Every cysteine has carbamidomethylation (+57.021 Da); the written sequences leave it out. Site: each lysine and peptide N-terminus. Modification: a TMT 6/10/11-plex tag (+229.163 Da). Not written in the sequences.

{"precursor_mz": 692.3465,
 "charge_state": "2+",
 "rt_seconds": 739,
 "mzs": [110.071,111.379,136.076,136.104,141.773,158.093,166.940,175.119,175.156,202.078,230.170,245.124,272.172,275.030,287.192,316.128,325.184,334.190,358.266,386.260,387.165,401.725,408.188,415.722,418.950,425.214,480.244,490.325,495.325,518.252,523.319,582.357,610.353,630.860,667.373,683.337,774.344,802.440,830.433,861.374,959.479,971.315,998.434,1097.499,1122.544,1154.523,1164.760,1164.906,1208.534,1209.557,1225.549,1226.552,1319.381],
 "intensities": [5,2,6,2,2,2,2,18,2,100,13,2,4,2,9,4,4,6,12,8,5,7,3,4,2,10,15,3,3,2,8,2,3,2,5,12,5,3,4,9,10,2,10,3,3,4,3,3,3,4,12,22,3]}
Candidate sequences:
- GVHSGYEYSR | 0.99
Molecular formula: C58[13C]4H91N16[15N]O19; Theoretical neutral mass: 1382.6782 Da; Share of listed intensity explained: 50%; Bond coverage: 9 of 9; Neutral mass: 1382.678 Da; Termini: one end was not made by the enzyme; Stretches of unproven order: none
Peak annotations:
175.12	y1
425.21	y3
774.34	y6
861.37	y7
998.43	y8
1097.50	y9
287.19	b1
386.26	b2
523.32	b3
610.35	b4
667.37	b5
334.19	b5++
830.43	b6
415.72	b6++
959.48	b7
480.24	b7++
1122.54	b8
158.09	y1-NH3
245.12	y2-NH3
408.19	y3-NH3
325.18	b5-H2O++
358.27	a2
495.33	a3
582.36	a4
802.44	a6
683.34	prec-H2O++
110.07	imm. H
136.08	imm. Y
230.17	intact tag

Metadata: Species: Chryseobacterium sp. P567. Sample conditions: strain: WX1; material: cells; time: 24 h; medium: doxycycline degradation medium. Proteins were digested with trypsin. Fragmentation by HCD; spectra measured on Orbitrap Exploris 480.